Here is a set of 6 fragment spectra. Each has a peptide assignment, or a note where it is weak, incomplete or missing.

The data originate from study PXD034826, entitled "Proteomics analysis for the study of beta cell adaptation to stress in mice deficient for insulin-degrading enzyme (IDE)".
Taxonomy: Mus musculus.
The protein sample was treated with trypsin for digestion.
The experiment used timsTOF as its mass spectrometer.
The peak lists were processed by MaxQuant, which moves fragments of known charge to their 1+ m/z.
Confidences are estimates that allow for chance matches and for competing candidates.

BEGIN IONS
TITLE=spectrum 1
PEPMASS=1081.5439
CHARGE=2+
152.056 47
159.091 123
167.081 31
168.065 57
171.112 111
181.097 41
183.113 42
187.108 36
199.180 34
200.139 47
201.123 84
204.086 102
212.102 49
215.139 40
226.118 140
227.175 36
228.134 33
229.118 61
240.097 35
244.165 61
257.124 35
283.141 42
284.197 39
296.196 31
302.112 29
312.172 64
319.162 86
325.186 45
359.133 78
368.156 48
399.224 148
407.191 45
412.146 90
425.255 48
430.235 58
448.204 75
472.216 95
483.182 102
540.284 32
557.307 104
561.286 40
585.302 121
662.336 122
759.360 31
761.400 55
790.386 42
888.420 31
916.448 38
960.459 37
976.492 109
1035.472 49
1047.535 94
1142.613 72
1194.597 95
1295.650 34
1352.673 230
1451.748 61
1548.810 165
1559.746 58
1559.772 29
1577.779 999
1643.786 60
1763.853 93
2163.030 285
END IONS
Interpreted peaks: 319.162 -> y3 +GDK, 448.204 -> y4 +E, 561.286 -> y5 +L, 662.336 -> y6 +T, 761.400 -> y7 +V, 976.492 -> y9 +SQ, 1047.535 -> y10 +A, 1194.597 -> y11 +F, 1295.650 -> y12 +T, 1352.673 -> y13 +G, 1577.779 -> y15 +PQ, 1763.853 -> y16 +W, 171.112 -> b2 +GL, 284.197 -> b3 +L, 399.224 -> b4 +D, 585.302 -> b5 +W, 1559.772 -> y15-H2O, 557.307 -> a5, 183.113 -> VT-H2O internal, 199.180 -> LL-CO internal, 200.139 -> QV-CO internal, 201.123 -> VT internal, 215.139 -> TL internal, 226.118 -> PQ internal, 227.175 -> LL internal, 228.134 -> QV internal, 229.118 -> LD internal, 283.141 -> PQG internal, 302.112 -> DW internal, 407.191 -> TFAS internal, 159.091 -> imm W
Candidates, best first: {"GLLDWPQGTFASQVTLEGDK": "confident"}

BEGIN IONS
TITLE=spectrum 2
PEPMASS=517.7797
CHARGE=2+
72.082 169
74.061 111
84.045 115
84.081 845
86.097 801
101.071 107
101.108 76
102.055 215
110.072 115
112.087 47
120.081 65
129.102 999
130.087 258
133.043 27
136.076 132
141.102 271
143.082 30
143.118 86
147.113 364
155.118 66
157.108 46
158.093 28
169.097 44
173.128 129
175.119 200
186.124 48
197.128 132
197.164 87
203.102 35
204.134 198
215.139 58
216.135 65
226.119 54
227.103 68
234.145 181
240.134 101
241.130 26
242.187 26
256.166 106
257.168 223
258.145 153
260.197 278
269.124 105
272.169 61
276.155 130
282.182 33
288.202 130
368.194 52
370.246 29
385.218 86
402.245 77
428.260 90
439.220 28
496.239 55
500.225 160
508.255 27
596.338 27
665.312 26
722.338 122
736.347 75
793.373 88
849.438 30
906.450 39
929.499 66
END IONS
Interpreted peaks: 147.113 -> y1 +K, 276.155 -> y2 +E, 439.220 -> y3 +Y, 665.312 -> y5 +PE, 736.347 -> y6 +A, 849.438 -> y7 +L, 186.124 -> b1 +[Carbamidomethyl]-K, 370.246 -> b3 +LA, 596.338 -> b5 +PE, 129.102 -> y1-H2O, 130.087 -> y1-NH3, 258.145 -> y2-H2O, 282.182 -> b2-NH3, 84.045 -> imm E-H2O, 84.081 -> imm K-NH3, 86.097 -> imm L/I, 101.108 -> imm K, 102.055 -> imm E, 136.076 -> imm Y
Candidates, best first: {"[Carbamidomethyl]-KLAPEYEK": "tentative", "K[Carbamidomethyl]LAPEYEK": "doubtful"}
Same sequence; the site is what is uncertain.

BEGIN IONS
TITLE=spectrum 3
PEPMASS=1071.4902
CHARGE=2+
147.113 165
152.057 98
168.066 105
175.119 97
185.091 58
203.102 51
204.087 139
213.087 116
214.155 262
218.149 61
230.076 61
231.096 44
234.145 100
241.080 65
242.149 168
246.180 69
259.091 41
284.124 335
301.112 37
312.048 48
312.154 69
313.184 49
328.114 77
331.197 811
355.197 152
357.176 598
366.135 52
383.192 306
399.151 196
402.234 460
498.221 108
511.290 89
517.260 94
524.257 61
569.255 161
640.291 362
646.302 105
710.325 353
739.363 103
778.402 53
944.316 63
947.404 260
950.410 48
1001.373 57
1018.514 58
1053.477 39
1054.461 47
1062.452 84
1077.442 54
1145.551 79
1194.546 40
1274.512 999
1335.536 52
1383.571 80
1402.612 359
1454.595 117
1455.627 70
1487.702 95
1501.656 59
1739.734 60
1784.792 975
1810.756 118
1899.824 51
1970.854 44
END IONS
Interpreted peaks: 147.113 -> y1 +K, 1402.612 -> y13, 284.124 -> b3 +DAP, 383.192 -> b4 +V, 498.221 -> b5 +D, 739.363 -> b7 +QL, 355.197 -> a4
Candidates, best first: {"DAPVDQLGAEHC[Carbamidomethyl]YDASAPPK picked at isotope +1": "doubtful", "TTFERYRC[Carbamidomethyl]HEEGLMPSK picked at isotope +1": "doubtful"}
More than one peptide fits the precursor and some of the fragments.

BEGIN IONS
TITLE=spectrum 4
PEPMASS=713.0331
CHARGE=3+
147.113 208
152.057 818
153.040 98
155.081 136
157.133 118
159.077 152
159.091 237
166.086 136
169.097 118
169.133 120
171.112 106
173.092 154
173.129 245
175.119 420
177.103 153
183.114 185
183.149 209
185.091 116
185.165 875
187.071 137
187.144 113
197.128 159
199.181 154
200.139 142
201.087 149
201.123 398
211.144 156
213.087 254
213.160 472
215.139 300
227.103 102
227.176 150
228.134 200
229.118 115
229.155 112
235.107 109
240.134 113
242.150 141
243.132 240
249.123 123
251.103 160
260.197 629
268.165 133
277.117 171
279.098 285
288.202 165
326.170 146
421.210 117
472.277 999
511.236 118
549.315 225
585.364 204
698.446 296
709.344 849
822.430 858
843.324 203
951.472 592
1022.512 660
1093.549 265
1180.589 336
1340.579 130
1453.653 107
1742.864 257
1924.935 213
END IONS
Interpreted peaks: 147.113 -> y1 +K, 260.197 -> y2 +L, 472.277 -> y4 +PD, 585.364 -> y5 +I, 698.446 -> y6 +L, 1924.935 -> y17, 213.160 -> b2 +IV, 1340.579 -> b12, 185.165 -> a2, 326.170 -> IPD internal
Candidates, best first: {"IVFENPDPSDGFVLIPDLK with a sodium ion in place of a proton (+21.982 Da); the site is not settled": "tentative"}

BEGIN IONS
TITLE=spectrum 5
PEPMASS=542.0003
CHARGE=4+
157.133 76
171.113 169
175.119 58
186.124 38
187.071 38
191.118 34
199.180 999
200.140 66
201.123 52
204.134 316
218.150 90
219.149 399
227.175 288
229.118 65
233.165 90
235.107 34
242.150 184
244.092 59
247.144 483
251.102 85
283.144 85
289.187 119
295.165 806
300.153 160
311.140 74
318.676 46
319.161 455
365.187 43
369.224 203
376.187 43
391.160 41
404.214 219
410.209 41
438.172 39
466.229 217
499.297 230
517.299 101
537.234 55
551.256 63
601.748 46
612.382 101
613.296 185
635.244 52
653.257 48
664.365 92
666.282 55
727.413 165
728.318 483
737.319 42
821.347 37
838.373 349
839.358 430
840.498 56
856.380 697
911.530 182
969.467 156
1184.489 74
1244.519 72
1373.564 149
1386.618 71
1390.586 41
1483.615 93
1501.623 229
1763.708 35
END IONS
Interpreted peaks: 218.150 -> y2 +AK, 289.187 -> y3 +A, 404.214 -> y4 +D, 517.299 -> y5 +I, 664.365 -> y6 +F, 601.748 -> y11(2+), 1386.618 -> y13 +AL, 171.113 -> b2 +LG, 300.153 -> b3 +E, 551.256 -> b5 +HN, 1244.519 -> b12, 1373.564 -> b13 +E, 1501.623 -> b14 +Q, 200.140 -> y2-H2O, 201.123 -> y2-NH3, 1184.489 -> y11-H2O, 856.380 -> y16-NH3(2+), 1483.615 -> b14-H2O, 244.092 -> GGE internal, 376.187 -> FID internal, 438.172 -> GEHN internal
Candidates, best first: {"LGEHNIDALEGGEQFIDAAK with a calcium ion in place of two protons (+37.947 Da); the site is not settled": "fairly confident"}

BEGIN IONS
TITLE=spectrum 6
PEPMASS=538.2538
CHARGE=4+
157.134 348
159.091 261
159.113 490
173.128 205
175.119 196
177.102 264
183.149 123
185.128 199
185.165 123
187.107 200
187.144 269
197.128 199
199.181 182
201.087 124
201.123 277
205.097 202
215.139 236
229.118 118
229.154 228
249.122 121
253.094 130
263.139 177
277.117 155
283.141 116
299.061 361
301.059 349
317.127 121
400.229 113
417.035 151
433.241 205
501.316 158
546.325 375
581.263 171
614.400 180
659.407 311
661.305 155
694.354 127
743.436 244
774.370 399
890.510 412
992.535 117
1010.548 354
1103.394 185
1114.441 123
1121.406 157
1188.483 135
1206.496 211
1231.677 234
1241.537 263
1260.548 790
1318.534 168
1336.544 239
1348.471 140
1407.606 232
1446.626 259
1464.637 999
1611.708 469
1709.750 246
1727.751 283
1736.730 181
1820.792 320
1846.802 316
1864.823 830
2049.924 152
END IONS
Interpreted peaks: 433.241 -> y4, 546.325 -> y5 +L, 1727.751 -> y15, 1864.823 -> y16 +H, 187.107 -> b2 +VS, 1121.406 -> b10, 1709.750 -> y15-H2O, 1846.802 -> y16-H2O, 1103.394 -> b10-H2O, 159.113 -> a2
Candidates, best first: {"VSVHDEDDVSLIQELANTK plus a calcium ion in place of two protons (+37.947 Da), site not determined": "tentative"}